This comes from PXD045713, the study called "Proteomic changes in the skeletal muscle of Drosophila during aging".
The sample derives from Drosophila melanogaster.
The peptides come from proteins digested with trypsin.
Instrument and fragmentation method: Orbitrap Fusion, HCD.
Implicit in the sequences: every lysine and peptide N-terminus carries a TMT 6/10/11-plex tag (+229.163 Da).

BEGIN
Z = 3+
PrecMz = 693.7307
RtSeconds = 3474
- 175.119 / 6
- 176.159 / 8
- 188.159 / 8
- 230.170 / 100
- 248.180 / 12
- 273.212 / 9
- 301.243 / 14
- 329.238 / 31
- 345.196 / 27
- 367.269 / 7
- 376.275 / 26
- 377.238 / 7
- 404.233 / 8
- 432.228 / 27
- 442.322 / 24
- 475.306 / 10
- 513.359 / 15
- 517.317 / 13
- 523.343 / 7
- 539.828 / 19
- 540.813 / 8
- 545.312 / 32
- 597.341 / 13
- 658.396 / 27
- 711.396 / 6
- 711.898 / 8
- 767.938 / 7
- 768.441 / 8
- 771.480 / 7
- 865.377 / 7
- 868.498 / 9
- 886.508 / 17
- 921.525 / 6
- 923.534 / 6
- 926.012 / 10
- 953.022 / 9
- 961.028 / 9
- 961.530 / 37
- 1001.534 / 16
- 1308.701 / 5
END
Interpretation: DSIILDDESEKK
Probability: 99%
Other candidates: nothing close
Calculated mass: 2078.1716 Da; Precursor mass error: -0.6 ppm; Explained intensity: 63%; Bond coverage: 10 of 11; Protein: Cullin-associated NEDD8-dissociated protein 1 (Cand1, Q9VKY2); Protein's organism: Drosophila melanogaster; Order not shown by the fragments: S9-E10
Peak annotations:
376.275 y1
367.269 y2++
475.306 y4++
539.828 y5++
597.341 y6++
1308.701 y7
711.396 y8++
767.938 y9++
345.196 b1
432.228 b2
545.312 b3
658.396 b4
771.480 b5
886.508 b6
1001.534 b7
868.498 b6-H2O
404.233 a2
517.317 a3
230.170 intact tag
711.898 y8++ 13C
768.441 y9++ 13C